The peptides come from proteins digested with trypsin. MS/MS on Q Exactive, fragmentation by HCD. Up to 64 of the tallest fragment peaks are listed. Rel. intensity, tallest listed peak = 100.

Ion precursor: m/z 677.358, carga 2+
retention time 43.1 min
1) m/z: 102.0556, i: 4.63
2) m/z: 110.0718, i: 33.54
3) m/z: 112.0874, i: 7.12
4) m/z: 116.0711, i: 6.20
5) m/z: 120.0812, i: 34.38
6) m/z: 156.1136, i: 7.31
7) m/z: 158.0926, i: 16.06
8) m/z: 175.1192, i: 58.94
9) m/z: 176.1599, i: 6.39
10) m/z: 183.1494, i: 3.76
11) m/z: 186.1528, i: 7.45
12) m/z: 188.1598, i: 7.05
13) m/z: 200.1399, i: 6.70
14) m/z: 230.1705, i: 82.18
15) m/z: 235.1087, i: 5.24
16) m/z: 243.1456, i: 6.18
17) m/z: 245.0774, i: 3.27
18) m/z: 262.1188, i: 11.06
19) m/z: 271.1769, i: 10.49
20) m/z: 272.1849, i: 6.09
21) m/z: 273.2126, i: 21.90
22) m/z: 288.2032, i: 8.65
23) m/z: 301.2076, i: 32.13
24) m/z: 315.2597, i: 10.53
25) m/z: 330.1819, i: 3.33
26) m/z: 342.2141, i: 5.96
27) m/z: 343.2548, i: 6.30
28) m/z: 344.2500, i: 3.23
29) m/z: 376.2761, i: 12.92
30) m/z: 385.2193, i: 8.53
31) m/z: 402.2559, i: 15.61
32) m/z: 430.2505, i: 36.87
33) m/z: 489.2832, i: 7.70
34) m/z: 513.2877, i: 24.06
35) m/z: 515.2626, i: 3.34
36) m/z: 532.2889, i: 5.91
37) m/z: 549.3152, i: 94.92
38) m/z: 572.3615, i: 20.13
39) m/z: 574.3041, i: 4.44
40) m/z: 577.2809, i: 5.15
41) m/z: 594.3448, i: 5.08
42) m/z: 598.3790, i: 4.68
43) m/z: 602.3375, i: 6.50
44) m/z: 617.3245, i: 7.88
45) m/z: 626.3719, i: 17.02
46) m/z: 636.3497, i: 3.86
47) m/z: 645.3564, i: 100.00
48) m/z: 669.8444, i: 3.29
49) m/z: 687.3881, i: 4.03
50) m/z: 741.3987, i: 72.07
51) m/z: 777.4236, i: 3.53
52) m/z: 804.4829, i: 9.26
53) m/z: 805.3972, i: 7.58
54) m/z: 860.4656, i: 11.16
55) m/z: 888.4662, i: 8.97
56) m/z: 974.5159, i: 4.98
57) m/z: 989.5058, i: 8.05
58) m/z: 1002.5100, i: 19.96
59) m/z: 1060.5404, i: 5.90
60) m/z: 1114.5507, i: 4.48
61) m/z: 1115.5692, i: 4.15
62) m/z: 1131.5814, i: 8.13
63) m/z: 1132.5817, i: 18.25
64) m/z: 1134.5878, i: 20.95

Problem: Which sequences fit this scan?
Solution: [+229.1629]-AEM[+15.9949]IDFNIR
Posterior probability: 99%

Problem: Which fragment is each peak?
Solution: imm(E) (102.06), imm(R-NH3) (112.09), imm(F) (120.08), y(1)-NH3 (158.09), y(1) (175.12), intact tag (230.17), y(2)-NH3 (271.18), a(1) (273.21), y(2) (288.20), b(1) (301.21), y(3)-NH3 (385.22), a(2) (402.26), b(2) (430.25), b(3)-CH4SO (513.29), y(4)-NH3 (532.29), y(4) (549.32), b(3) (577.28), b(4)-CH4SO (626.37), prec-CH4SO++ (645.36), b(5)-CH4SO (741.40), y(6) (777.42), b(5) (805.40), y(7)-CH4SO (860.47), b(6)-CH4SO (888.47), y(8)-CH4SO (989.51), b(7)-CH4SO (1002.51)

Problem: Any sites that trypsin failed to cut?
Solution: None.